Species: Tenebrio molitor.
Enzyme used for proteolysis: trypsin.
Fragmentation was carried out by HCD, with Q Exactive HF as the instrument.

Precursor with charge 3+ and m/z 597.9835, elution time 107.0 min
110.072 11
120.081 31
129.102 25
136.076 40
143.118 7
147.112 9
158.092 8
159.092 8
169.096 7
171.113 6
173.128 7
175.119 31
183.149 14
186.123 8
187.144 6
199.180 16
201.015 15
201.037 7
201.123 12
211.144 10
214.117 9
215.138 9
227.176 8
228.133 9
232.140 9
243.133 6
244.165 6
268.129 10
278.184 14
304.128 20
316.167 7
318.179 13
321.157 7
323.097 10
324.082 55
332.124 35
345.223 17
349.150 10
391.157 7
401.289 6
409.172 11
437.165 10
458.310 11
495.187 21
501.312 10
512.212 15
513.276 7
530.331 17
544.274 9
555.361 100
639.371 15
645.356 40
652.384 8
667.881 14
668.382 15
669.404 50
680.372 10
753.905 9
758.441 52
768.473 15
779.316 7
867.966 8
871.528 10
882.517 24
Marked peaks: 136.076 imm. Y | 143.118 int LG-CO | 158.092 a(1) | 171.113 int LG | 173.128 int SL-CO | 175.119 y(1) | 183.149 int PL-CO | 186.123 int NV-CO | 199.180 int LL-CO | 201.123 int SL | 211.144 int PL | 214.117 int NV | 227.176 int LL | 228.133 int LN | 232.140 y(2) | 278.184 y(5) 2+ | 321.157 a(2) | 332.124 b(2)-NH3 | 345.223 y(3) | 349.150 b(2) | 458.310 y(4) | 495.187 b(3)-NH3 | 512.212 b(3) | 555.361 y(5) | 652.384 y(6)-NH3 | 669.404 y(6) | 768.473 y(7) | 882.517 y(8)
Proposed peptide: [+57.0215]-QYYPTSLNVNPLLGR
Reliability: 65%
Close rivals: none in contention
Observed mass: 1790.929 Da